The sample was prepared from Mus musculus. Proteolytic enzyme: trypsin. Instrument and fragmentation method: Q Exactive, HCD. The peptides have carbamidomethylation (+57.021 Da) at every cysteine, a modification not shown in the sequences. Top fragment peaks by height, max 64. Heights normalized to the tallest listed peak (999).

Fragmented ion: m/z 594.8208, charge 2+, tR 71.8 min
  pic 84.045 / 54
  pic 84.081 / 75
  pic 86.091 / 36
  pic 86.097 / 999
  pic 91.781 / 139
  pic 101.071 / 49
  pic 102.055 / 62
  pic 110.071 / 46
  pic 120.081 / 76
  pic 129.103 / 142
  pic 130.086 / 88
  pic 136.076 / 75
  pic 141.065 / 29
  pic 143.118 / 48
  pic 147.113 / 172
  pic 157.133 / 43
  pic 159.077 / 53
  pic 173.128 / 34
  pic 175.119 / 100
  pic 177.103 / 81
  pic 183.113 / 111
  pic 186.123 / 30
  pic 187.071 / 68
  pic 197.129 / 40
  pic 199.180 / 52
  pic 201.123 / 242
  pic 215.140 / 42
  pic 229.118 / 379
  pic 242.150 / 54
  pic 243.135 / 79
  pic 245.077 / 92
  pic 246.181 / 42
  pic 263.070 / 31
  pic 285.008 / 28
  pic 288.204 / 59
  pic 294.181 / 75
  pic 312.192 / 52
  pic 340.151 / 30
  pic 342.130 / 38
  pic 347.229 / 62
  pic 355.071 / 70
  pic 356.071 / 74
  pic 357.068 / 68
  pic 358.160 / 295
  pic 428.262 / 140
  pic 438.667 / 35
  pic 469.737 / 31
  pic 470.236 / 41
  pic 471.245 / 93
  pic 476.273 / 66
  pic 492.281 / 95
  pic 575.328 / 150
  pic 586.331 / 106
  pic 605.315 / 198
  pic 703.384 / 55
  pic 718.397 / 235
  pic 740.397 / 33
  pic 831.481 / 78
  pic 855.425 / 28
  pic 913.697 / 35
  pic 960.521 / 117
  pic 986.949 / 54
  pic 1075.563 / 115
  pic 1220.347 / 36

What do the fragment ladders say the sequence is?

The 2+ precursor ion, m/z 594.8208, has neutral mass 1187.627 Da.

From a start of water plus a proton (19.018), the y ions read from the C-terminal end:
y1 147.113: +128.095 = K
y2 246.181: +99.068 = V
y3 347.229: +101.048 = T
y4 476.273: +129.044 = E
y5 605.315: +129.042 = E
y6 718.397: +113.082 = L/I
y7 831.481: +113.084 = L/I
y8 960.521: +129.040 = E
Interval from the last y ion to the full peptide (MH+): 228.11 = a mass that would fit D + L/I, or E + V

b ions: N-terminus first, starting mass one proton (1.007):
b2 229.118: +228.111 = a mass that would fit D + L/I, or E + V, or M + P
b3 358.160: +129.042 = E
b4 471.245: +113.085 = L/I

Sequence with mass gaps: {228.111}ELLEETVK. Leu and Ile weigh the same, so both are written L.

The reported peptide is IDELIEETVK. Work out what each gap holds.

- ID: calculated 228.111, observed 228.111
Its calculated mass is 1187.629 Da, and the precursor gives 1187.627.

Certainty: 99%
Ion assignments: 84.045 = Imm-E-18; 84.081 = Imm-K-17; 86.097 = Imm-L/I; 102.055 = Imm-E; 129.103 = y(1)-18; 130.086 = y(1)-17; 147.113 = y(1); 201.123 = a(2); 215.140 = int. EL-28; 229.118 = b(2); 243.135 = int. EL; 245.077 = int. DE; 246.181 = y(2); 340.151 = b(3)-18; 347.229 = y(3); 358.160 = b(3); 471.245 = b(4); 476.273 = y(4); 605.315 = y(5); 718.397 = y(6); 831.481 = y(7); 960.521 = y(8)